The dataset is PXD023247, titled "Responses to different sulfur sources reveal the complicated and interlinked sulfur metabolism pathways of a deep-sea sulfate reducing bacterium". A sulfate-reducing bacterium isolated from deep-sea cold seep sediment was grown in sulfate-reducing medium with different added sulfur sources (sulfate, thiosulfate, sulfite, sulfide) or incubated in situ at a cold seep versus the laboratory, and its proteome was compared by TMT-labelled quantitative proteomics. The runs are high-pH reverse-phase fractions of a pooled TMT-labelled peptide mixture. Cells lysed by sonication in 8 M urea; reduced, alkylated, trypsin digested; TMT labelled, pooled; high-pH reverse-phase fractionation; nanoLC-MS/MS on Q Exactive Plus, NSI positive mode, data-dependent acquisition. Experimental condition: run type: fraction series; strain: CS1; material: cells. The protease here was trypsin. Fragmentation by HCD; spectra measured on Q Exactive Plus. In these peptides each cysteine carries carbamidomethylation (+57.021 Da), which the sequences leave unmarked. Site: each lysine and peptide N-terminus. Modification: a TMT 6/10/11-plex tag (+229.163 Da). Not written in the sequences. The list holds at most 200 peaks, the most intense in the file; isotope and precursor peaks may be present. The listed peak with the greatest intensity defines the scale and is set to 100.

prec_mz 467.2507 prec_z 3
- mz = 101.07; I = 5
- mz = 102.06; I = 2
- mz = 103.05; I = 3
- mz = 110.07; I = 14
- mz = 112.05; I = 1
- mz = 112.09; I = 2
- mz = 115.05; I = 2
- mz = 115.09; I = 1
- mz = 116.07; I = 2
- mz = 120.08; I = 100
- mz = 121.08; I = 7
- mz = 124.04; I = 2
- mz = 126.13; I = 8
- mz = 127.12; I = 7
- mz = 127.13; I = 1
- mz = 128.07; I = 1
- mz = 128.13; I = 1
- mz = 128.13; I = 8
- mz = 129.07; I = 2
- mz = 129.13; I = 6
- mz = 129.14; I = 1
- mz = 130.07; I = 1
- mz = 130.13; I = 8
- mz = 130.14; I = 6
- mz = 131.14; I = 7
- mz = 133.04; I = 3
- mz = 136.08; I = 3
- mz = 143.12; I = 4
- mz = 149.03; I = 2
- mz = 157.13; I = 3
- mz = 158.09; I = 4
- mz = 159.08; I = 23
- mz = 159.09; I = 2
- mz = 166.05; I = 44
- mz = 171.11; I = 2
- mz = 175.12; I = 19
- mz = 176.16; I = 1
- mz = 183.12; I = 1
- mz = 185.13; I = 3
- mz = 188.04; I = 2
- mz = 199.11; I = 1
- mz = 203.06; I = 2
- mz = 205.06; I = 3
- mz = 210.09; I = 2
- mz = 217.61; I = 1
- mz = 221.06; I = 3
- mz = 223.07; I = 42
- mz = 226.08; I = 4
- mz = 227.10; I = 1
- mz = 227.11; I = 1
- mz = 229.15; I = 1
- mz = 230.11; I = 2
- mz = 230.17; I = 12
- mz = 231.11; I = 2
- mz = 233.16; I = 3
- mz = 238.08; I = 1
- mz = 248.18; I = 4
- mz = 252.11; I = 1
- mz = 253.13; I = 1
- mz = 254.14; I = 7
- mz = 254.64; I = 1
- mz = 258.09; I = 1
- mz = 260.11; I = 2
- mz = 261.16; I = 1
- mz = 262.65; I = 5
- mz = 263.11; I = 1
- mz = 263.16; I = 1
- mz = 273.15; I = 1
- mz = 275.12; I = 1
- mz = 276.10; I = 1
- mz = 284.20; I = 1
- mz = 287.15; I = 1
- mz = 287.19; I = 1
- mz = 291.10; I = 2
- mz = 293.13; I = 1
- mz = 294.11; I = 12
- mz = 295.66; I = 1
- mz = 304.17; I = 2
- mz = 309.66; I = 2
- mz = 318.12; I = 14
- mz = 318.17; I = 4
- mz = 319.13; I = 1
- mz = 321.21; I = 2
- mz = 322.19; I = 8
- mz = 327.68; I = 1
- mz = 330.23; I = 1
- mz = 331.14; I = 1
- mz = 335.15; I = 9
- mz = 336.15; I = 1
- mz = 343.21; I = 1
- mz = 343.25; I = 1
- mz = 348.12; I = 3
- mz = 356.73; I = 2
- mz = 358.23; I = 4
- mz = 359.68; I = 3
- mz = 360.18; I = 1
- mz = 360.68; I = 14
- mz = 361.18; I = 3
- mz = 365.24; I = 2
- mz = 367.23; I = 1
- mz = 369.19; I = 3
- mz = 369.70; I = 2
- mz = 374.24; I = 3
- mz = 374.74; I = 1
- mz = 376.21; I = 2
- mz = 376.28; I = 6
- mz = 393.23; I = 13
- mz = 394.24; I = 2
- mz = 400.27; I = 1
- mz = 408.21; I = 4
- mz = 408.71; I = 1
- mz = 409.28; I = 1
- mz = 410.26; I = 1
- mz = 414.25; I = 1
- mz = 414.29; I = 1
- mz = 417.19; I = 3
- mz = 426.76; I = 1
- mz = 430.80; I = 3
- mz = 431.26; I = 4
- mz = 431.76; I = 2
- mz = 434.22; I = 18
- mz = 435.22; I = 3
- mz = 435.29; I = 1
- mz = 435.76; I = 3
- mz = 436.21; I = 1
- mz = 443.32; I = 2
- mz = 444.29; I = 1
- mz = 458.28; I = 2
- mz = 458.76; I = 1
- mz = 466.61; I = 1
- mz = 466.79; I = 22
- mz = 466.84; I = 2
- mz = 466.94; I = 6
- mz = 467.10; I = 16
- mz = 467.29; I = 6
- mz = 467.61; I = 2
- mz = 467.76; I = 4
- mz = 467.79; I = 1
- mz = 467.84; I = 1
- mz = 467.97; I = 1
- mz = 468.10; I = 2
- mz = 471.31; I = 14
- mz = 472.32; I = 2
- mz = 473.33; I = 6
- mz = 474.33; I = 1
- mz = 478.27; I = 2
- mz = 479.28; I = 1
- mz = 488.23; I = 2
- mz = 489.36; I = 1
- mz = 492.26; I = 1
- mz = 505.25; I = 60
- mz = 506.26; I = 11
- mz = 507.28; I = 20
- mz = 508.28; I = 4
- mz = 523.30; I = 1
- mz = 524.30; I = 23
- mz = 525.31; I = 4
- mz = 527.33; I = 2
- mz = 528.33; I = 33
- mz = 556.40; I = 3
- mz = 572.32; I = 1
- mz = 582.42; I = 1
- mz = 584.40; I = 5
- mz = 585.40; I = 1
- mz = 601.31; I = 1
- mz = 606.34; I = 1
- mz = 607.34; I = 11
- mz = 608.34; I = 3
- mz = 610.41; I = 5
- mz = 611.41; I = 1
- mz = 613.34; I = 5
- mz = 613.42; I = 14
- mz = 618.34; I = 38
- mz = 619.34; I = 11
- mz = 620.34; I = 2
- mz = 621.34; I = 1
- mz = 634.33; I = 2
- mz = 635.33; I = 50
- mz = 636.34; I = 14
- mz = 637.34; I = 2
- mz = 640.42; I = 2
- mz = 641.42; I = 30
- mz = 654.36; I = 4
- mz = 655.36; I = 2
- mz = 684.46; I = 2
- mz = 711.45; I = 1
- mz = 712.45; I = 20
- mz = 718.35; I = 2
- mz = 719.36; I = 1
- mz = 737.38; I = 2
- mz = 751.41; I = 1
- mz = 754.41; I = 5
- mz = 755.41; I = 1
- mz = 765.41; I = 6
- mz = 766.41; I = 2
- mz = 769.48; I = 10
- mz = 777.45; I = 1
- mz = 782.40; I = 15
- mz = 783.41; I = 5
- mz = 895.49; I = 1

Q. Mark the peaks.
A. 101.07 immonium Q, 112.09 immonium R-NH3, 120.08 immonium F, 121.08 immonium F M+1, 126.13 reporter ion, 127.12 reporter ion, 127.13 reporter ion, 128.13 reporter ion, 128.13 reporter ion, 129.13 reporter ion, 129.14 reporter ion, 130.13 reporter ion, 130.14 reporter ion, 131.14 reporter ion, 133.04 immonium C(cam), 136.08 immonium Y, 143.12 AV-CO internal, 157.13 LA-CO internal, 158.09 y1-NH3, 171.11 AV internal, 175.12 y1, 185.13 LA internal, 217.61 y3²⁺, 230.17 tag ion, 233.16 FL-CO internal, 253.13 y4²⁺, 260.11 VC internal, 261.16 FL internal, 284.20 LAV internal, 318.12 y2-NH3, 319.13 y2-NH3 M+1, 331.14 AVC internal, 335.15 y2, 336.15 y2 M+1, 365.24 a1, 393.23 b1, 394.24 b1 M+1, 417.19 y3-NH3, 434.22 y3, 435.22 y3 M+1, 479.28 a2, 488.23 y4-NH3, 505.25 y4, 506.26 y4 M+1, 507.28 b2, 508.28 b2 M+1, 601.31 y5-NH3, 607.34 a3, 608.34 a3 M+1, 618.34 y5, 619.34 y5 M+1, 635.33 b3, 636.34 b3 M+1, 637.34 b3 M+2, 754.41 a4, 755.41 a4 M+1, 765.41 y6, 766.41 y6 M+1, 782.40 b4, 783.41 b4 M+1, 895.49 b5

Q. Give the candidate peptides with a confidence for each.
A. YNQFLAVCR
Probability correct: 99%

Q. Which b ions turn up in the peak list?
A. b1, b2, b3, b4 and b5.